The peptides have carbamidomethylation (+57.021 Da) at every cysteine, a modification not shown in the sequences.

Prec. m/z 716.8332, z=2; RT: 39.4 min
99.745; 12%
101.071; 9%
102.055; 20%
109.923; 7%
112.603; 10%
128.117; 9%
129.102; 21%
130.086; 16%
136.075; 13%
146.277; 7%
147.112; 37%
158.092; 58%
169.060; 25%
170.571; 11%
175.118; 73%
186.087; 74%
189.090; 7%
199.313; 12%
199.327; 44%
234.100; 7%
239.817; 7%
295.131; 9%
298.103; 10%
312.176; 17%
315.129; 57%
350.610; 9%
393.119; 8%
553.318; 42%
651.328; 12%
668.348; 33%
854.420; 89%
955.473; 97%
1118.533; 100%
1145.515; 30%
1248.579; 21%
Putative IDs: {"NAEYTWDQIHR": "99%"}
Formula: C63H89N19O20 | Precursor mass error: -0.9 ppm | Explained intensity: 71% | Cleavages seen: 8 of 10 | Measured neutral mass: 1431.652 Da | Residues whose order the peaks leave open: N1-A2, Q8-I9
Interpreted peaks:
m/z 1118.533: y8
m/z 955.473: y7
m/z 854.420: y6
m/z 186.087: b2
m/z 175.118: y1
m/z 158.092: a2
m/z 315.129: b3
m/z 553.318: y4
m/z 668.348: y5
m/z 169.060: b2-NH3
m/z 102.055: immonium E
m/z 312.176: y2
m/z 136.075: immonium Y
m/z 298.103: b3-NH3
m/z 101.071: immonium Q

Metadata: The sample originates from Schistosoma mansoni. The sample: material: esophageal fragment of adult worm; time: adult, 45 days after mouse infection. Digest: trypsin. Data were collected on Q Exactive HF.